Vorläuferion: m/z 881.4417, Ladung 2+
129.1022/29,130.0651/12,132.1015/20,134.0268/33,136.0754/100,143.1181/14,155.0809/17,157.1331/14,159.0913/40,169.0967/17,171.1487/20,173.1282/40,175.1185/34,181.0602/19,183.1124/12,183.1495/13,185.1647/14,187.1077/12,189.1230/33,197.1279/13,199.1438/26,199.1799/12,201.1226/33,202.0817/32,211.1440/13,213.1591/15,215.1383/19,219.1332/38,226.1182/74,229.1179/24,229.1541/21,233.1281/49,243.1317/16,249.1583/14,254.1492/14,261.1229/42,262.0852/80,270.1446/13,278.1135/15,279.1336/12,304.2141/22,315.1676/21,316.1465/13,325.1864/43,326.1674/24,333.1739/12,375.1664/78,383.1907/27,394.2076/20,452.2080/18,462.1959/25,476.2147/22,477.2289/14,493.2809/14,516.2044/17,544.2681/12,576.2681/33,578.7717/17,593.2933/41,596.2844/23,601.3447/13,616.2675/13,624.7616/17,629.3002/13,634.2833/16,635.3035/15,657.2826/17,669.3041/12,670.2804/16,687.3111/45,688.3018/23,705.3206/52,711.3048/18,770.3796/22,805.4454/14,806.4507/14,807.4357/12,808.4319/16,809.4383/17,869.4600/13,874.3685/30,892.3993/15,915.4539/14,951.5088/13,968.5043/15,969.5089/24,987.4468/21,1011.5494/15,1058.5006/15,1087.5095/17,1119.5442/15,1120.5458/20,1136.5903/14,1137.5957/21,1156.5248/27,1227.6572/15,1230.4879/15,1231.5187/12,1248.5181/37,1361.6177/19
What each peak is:
m/z 189.1230: y2 +VA
m/z 262.0852: b2 +NM(+15.99)
m/z 375.1664: b3 +I
m/z 476.2147: b4 +T
m/z 634.2833: b6 +GT
m/z 705.3206: b7 +A
m/z 915.4539: b9 +PL
m/z 1087.5095: b11 +DG
m/z 1248.5181: b12 +C(+58.01)
m/z 1361.6177: b13 +I
m/z 516.2044: b5-NH3
m/z 616.2675: b6-H2O
m/z 687.3111: b7-H2O
m/z 688.3018: b7-NH3
m/z 270.1446: int. TAP
m/z 326.1674: int. PLD
m/z 383.1907: int. PLDG
Top candidate: NM(+15.99)ITGTAPLDGC(+58.01)ILVVA
ID confidence: 0.99
Modifications: oxidation on M2 and carboxymethylation on C12 | Elemental formula: C75H128N18O26S2 | Backbone bonds with an ion: 10 of 16 | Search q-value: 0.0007 | Order not shown by the fragments: N1-M2, G5-T6, P8-L9, D10-G11, L14-V15, V16-A17

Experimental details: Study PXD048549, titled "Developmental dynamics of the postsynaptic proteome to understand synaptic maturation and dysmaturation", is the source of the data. The study covers Callithrix jacchus and Mus musculus. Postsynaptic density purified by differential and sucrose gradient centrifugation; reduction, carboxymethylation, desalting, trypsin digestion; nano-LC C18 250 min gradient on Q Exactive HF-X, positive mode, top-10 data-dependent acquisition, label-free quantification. The sample: health: normal; time: adult; extract: postsynaptic density fraction. Enzymatic digestion was performed using trypsin. The spectra come from Q Exactive HF-X, and fragmentation was by HCD.